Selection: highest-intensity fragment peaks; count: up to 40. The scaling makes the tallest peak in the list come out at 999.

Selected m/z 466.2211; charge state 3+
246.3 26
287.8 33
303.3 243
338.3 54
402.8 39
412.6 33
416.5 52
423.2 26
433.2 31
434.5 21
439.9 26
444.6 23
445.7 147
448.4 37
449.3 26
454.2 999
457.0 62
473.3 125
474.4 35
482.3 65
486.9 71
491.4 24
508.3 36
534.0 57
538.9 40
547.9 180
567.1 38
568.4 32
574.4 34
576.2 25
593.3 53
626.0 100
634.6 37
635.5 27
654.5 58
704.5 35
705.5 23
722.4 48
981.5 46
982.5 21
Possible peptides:
1. AGDYWETTGLGAR (99%)
PTMs: none
Chemical formula: C61H89N17O21
Calculated monoisotopic mass: 1395.6419 Da
Precursor error: -0.3 ppm
Bonds covered: 7 of 12
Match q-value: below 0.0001
Annotated peaks:
246.3,y2
287.8,y6++
303.3,y3
338.3,y7++
402.8,y8++
473.3,y5
474.4,y5 isotope
482.3,b9-H2O++
491.4,b9++
547.9,b10++
574.4,y6
593.3,b5
626.0,y11-H2O++
722.4,b6
981.5,b9
982.5,b9 isotope

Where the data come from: The study's record names Bathymodiolus thermophilus and Bathymodiolus azoricus. The peptides result from digestion with trypsin. Fragments were measured at unit resolution, so match them within 0.5 m/z.